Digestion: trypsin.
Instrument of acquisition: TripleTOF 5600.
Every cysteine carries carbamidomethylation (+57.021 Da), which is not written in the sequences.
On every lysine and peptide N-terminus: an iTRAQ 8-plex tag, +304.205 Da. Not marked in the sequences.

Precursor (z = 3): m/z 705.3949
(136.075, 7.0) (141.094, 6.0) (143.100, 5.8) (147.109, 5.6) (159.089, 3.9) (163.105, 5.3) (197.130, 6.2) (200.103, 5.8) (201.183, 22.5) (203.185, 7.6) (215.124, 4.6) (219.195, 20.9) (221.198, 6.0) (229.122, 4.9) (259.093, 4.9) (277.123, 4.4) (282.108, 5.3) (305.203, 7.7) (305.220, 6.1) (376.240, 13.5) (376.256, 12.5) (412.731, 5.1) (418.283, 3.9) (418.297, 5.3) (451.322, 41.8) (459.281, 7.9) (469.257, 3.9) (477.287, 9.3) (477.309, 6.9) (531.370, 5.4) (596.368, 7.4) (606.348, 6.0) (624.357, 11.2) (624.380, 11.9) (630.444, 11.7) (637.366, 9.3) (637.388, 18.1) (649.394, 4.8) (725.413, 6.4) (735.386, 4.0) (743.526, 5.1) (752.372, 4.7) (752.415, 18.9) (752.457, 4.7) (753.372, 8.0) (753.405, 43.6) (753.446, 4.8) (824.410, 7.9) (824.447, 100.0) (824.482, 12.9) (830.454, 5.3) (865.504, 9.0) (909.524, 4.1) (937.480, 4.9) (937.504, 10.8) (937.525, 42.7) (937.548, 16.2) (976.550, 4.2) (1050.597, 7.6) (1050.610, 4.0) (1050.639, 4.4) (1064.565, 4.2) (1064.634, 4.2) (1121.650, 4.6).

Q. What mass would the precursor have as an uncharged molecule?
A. Computed: 2113.163 Da. Method: (m/z − 1.00728) × 3.

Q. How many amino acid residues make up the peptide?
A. Its length is 14 residues.

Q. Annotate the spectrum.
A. 200.10 int. AQ, 376.26 b1+, 451.32 y1+, 459.28 b2-H2O+, 596.37 a3+, 606.35 b3-H2O+, 624.36 b3+, 637.37 y9-NH3++, 637.39 y3+, 725.41 a4+, 735.39 b4-H2O+, 752.42 y4+, 753.41 b4+, 824.45 b5+, 865.50 y5+, 937.53 b6+, 1050.61 b7+, 1121.65 b8+

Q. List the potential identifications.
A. ATFEALIAQLDGEK
Certainty: near certain

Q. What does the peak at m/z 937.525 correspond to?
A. The m/z 937.525 peak is b6+, meaning the first 6 residues (ATFEAL), charge 1+.